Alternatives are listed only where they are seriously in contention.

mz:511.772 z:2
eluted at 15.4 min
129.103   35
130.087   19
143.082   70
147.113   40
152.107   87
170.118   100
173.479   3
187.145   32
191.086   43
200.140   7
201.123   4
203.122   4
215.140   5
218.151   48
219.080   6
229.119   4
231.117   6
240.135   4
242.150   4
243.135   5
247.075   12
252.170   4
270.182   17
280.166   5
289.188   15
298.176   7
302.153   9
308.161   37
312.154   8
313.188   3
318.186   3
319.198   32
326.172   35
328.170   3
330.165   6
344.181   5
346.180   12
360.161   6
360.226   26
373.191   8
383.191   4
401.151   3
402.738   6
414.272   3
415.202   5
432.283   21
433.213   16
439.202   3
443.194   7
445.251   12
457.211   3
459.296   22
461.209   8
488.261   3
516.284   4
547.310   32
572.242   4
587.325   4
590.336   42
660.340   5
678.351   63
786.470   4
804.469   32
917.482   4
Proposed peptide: SMK(hib)MVAAAK
ID confidence: 0.90
Mods: hydroxyisobutyrylation on K3
Matched intensity: 37%
Bond coverage: 7 of 8
Source protein: ATP synthase F(1) complex subunit gamma, mitochondrial (Atp5f1c, Q91VR2)
Annotated peaks: 129.103: y1-H2O, 130.087: y1-NH3, 147.113: y1, 191.086: a2, 200.140: y2-H2O, 201.123: y2-NH3, 218.151: y2, 219.080: b2, 242.150: int. VAA, 289.188: y3, 302.153: int. MVA, 313.188: int. VAAA, 360.226: y4, 373.191: int. MVAA, 402.738: y7 2+, 415.202: b3-H2O, 433.213: b3, 445.251: int. K(hib)MV, 459.296: y5, 516.284: int. K(hib)MVA, 590.336: y6, 804.469: y7

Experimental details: Biological source: Mus musculus. Digestion protease: trypsin. Measured on Q Exactive Plus (HCD).